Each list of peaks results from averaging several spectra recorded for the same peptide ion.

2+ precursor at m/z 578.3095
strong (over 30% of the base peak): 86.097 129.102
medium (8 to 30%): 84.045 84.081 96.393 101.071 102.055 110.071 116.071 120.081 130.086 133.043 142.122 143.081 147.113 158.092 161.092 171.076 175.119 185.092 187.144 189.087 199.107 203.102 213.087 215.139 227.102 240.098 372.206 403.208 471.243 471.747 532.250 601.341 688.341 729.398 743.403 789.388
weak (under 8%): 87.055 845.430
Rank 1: ITPDQANALGR (fairly confident, 90%)
Modifications: none
Bonds covered: 4 of 10
Peaks accounted for:
mz,ion
84.05,Imm-Q-17
86.10,Imm-L/I
87.06,Imm-N
101.07,Imm-Q
158.09,y1-17
175.12,y1
187.14,a2
215.14,b2
471.24,y9^2
601.34,y6
729.40,y7

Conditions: The specimen is from Escherichia coli. The method of fragmentation was HCD.